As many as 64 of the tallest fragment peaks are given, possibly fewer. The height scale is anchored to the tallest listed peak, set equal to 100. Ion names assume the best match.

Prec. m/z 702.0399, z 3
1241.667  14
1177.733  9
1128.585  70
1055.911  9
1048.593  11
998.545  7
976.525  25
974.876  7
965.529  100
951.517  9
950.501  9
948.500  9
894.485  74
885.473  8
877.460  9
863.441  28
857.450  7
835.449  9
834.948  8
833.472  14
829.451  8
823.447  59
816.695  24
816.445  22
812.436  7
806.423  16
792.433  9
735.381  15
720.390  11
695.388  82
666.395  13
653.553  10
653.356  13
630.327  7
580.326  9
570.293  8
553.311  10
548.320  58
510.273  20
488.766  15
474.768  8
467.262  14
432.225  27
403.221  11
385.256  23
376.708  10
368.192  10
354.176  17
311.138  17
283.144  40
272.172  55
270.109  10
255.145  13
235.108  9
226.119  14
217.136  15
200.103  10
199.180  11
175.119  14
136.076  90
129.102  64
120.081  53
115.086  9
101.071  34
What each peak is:
imm(Q) 101.071
imm(F) 120.081
imm(Y) 136.076
y1 175.119
internal-AQ 200.103
internal-PQ 226.119
internal-YA 235.108
y2-NH3 255.145
y2 272.172
a2 283.144
b2 311.138
internal-PQQ 354.176
b6²⁺ 368.192
y3 385.256
b7²⁺ 432.225
internal-PQQL 467.262
b8²⁺ 488.766
b4 510.273
y4 548.320
b9²⁺ 570.293
internal-PQQLY 630.327
y5 695.388
b6 735.381
y6-NH3 806.423
y6 823.447
a7 835.449
b7 863.441
y7-NH3 877.460
y7 894.485
y8-NH3 948.500
y8 965.529
b8 976.525
y9 1128.585
y10 1241.667
Interpretation: FYKAPQQLYAAQFYIPR
Certainty: 0.99
Elemental formula: C103H146N24O24 | Calculated mass: 2103.0942 Da | Intensity explained: 74% | Bonds covered: 13 of 16 | Taxon: Akkermansia muciniphila | Residues the ladder does not order: F1-Y2, K3-A4, P5-Q6

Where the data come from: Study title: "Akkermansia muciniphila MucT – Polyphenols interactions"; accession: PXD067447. Sample organism: Akkermansia muciniphila ATCC BAA-835. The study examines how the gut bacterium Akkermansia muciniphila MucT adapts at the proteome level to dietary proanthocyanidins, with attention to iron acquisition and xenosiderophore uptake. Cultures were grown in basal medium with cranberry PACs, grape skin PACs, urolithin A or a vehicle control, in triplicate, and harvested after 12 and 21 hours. Experimental condition: strain: MucT (ATCC BAA-835); material: cells; medium: basal medium; treatment: vehicle control; time: 21 h. Enzyme: trypsin. MS/MS on Orbitrap Exploris 480, fragmentation by HCD.